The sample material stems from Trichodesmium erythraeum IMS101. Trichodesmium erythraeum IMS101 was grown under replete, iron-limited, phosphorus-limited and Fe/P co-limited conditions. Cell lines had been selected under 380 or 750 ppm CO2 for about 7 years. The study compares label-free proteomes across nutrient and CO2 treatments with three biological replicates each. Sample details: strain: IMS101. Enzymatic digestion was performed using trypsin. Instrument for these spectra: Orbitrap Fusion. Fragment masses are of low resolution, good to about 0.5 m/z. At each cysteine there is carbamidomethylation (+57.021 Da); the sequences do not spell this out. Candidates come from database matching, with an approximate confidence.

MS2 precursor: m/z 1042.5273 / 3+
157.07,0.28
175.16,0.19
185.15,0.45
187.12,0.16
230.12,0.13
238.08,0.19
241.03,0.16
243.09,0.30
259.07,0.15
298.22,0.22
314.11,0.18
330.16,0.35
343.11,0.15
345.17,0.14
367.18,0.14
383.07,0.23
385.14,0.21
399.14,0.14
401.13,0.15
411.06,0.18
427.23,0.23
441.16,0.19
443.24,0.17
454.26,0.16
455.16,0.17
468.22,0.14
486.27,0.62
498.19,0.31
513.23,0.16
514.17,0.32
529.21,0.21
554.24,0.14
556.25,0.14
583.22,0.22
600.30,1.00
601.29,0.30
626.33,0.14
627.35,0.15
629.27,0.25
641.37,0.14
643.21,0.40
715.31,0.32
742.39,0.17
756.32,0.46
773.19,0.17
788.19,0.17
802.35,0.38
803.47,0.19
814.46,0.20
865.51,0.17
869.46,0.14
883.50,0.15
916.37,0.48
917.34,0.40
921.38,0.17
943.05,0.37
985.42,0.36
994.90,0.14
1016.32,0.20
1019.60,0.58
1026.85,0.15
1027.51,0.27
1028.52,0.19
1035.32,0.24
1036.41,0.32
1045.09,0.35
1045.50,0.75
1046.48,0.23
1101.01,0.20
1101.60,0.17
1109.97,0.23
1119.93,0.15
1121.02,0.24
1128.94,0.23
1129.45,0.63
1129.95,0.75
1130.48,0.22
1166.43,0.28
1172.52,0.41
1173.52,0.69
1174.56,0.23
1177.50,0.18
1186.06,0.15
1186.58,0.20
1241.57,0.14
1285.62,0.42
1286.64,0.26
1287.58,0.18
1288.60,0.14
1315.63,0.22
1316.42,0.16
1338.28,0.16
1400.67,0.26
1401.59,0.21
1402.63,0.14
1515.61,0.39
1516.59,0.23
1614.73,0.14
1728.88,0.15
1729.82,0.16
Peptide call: ALIEAEELGITQENVDDLKQNSDNPTIR (0.99)
Chemical formula: C131H217N37O51; Calculated monoisotopic mass: 3124.5524 Da; Precursor mass error: +2.4 ppm; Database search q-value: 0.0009; From protein: Extracellular solute-binding protein, family 3 (Tery_1998, Q113S7); Location: 250-277; Protein's organism: Trichodesmium erythraeum; Observed mass: 3124.560 Da; Order not fixed by the main ion series: A1-L2, I10-E13, K19-Q20, P25-I27
Peak labels: 175.16 is y1; 486.27 is y4; 600.30 is y5; 715.31 is y6; 802.35 is y7; 916.37 is y8; 1172.52 is y10; 1285.62 is y11; 643.21 is y11²⁺; 1400.67 is y12; 1515.61 is y13; 1614.73 is y14; 1728.88 is y15; 1101.01 is y19²⁺; 1129.45 is y20²⁺; 1186.06 is y21²⁺; 185.15 is b2; 298.22 is b3; 427.23 is b4; 498.19 is b5; 627.35 is b6; 869.46 is b8; 468.22 is y4-H2O; 583.22 is y5-NH3; 157.07 is a2 or y1-H2O; 756.32 is b7 or b14²⁺; 1036.41 is prec-H2O³⁺; 601.29 is y5 13C; 803.47 is y7 13C; 1286.64 is y11 13C; 1401.59 is y12 13C; 1516.59 is y13 13C; 1729.82 is y15 13C